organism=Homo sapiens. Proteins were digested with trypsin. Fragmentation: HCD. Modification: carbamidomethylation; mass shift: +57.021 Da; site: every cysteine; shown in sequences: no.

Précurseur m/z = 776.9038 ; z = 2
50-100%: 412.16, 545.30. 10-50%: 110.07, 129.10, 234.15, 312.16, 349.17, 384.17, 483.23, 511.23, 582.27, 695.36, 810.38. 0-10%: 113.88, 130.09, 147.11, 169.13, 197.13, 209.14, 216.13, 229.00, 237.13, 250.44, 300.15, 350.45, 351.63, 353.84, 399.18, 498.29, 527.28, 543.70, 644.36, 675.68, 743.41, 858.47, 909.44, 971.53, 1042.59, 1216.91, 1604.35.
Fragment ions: 147.11 y1 +K, 234.15 y2 +S, 349.17 y3 +D, 545.30 y5 +PV, 644.36 y6 +V, 858.47 y8 +DV, 971.53 y9 +I, 1042.59 y10 +A, 412.16 b3 +[-17.0265]-QYH, 511.23 b4 +V, 582.27 b5 +A, 695.36 b6 +I, 810.38 b7 +D, 909.44 b8 +V, 129.10 y1-H2O, 130.09 y1-NH3, 216.13 y2-H2O, 527.28 y5-H2O, 384.17 a3, 483.23 a4, 169.13 int VP-CO, 197.13 int VP, 209.14 int HV-CO, 237.13 int HV, 300.15 int AID, 312.16 int PVD, 110.07 immonium H
Top hit: [-17.0265]-QYHVAIDVVPVDSK (0.99)
Modified residues: cyclisation to pyroglutamate on the N-terminus; Theoretical neutral mass: 1551.7933 Da; Precursor error: -0.2 ppm; Bonds covered: 10 of 13; From protein: T-box transcription factor TBX22 (TBX22, Q9Y458); Protein positions: 137-150; Organism: Homo sapiens; Stretches of unproven order: Q1-H3, P10-V11